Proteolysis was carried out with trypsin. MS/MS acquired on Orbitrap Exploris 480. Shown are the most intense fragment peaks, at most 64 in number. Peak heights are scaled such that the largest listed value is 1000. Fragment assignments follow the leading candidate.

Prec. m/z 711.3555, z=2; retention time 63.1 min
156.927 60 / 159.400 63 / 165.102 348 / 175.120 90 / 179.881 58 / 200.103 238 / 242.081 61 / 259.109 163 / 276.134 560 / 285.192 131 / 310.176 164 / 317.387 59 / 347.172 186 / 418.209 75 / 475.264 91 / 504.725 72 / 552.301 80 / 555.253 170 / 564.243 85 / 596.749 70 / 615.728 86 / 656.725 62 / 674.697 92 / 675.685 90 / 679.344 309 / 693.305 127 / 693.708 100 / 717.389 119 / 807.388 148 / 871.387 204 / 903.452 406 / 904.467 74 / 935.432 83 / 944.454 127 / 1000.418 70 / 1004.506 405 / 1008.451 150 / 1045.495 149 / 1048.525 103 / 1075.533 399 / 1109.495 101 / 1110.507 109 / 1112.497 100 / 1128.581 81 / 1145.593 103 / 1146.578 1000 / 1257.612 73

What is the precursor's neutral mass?
1420.696 Da, found by subtracting 1.00728 from the m/z and multiplying the difference by 2.

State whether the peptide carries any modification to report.
Reportable modification: yes; deamidation on Q7.

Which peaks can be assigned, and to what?
m/z 175.120: y1
m/z 200.103: internal-QA
m/z 259.109: b2-NH3
m/z 276.134: b2
m/z 347.172: b3
m/z 418.209: b4
m/z 475.264: y4
m/z 717.389: y6
m/z 903.452: y8
m/z 1004.506: y9
m/z 1075.533: y10
m/z 1128.581: y11-H2O
m/z 1146.578: y11
m/z 1257.612: y12-NH3

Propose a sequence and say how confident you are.
- FQAATGQ[Deamidated]LEQTAR	98%